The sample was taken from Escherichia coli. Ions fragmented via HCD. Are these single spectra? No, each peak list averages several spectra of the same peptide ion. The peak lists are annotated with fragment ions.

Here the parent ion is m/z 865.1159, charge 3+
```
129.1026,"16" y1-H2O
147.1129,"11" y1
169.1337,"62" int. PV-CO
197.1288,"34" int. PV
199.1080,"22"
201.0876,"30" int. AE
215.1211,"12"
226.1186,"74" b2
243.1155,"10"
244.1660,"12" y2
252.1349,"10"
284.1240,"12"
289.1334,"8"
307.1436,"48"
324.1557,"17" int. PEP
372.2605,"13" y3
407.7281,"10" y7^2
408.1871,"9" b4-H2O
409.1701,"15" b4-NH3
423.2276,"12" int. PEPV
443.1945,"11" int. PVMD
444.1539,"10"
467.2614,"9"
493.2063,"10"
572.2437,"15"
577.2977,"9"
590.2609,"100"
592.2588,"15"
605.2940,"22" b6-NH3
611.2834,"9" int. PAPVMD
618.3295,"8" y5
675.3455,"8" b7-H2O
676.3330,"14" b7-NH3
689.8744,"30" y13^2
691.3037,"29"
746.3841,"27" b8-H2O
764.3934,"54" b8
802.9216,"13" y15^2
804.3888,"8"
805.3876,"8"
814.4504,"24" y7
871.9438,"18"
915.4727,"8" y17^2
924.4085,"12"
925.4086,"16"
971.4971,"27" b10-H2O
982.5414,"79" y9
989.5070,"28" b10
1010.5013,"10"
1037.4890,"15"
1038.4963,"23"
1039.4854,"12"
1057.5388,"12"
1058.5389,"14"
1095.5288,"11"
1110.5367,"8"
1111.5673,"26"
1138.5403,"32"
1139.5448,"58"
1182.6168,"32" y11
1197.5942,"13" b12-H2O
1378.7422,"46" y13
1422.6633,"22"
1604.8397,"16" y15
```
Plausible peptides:
1) QPAEPVAAPQPEPVAEPAPVMDKPK (prob. 0.99)
PTMs: none
Bonds covered: 11 of 24
Residues whose order the peaks leave open: Q1-P2, A3-A8, P9-Q10, P11-E12, P13-V14, A15-E16, P17-A18, P19-V20, M21-D22